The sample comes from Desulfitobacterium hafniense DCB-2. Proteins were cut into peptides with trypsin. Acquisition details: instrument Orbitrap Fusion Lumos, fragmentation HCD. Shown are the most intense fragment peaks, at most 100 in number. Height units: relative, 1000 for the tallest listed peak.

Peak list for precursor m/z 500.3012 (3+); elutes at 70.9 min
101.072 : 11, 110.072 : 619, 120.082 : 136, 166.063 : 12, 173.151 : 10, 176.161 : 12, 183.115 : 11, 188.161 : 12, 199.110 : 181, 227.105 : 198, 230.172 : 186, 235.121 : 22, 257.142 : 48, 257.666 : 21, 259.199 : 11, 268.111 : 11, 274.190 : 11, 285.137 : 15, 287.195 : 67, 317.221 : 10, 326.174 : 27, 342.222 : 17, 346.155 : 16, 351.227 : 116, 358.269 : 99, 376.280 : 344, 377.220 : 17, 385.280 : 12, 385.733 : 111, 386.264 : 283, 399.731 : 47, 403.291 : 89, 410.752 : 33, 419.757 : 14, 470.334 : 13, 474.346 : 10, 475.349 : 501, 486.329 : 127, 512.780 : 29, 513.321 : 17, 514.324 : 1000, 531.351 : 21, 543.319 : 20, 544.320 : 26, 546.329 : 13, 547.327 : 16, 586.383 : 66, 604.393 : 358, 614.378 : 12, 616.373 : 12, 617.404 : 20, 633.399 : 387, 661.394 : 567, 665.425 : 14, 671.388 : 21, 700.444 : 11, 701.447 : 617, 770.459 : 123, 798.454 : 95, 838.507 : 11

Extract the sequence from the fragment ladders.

Since the precursor at m/z 500.3012 has charge 3+, its neutral mass is 1497.882 Da.

y ladder as read from the C-terminus, with water plus a proton (19.018) as the base:
y1 376.280: +357.262 = K(+229.16)
y2 475.349: +99.069 = V
y3 604.393: +129.044 = E
y4 701.447: +97.054 = P
y5 838.507: +137.060 = H
MH+ - last y ion: 660.38 = a gap, not read here

Start at 1.007 (a proton) and follow the b series from the N-terminus:
b1 287.195: +286.188 = G with the terminal +229.16
b2 386.264: +99.069 = V
b3 514.324: +128.060 = Q
b4 661.394: +147.070 = F
b5 798.454: +137.060 = H

The assignment is [+229.1629]-GVQFHPEVK[+229.1629], and calculation gives its mass as 1497.871 Da.

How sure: almost certain
Fragment assignments: 101.072 [imm. Q]; 110.072 [imm. H]; 120.082 [imm. F]; 199.110 [int(PE-CO)]; 227.105 [int(PE)]; 230.172 [cleaved tag]; 235.121 [int(HP)]; 257.142 [int(FH-CO)]; 259.199 [a1]; 285.137 [int(FH)]; 287.195 [b1]; 326.174 [int(PEV)]; 342.222 [y4-H2O++]; 351.227 [y4++]; 358.269 [a2]; 376.280 [y1]; 386.264 [b2]; 399.731 [b5++]; 410.752 [y5-H2O++]; 419.757 [y5++]; 475.349 [y2]; 486.329 [a3]; 512.780 [b7++]; 514.324 [b3]; 586.383 [y3-H2O]; 604.393 [y3]; 633.399 [a4]; 661.394 [b4]; 701.447 [y4]; 770.459 [a5]; 798.454 [b5]; 838.507 [y5]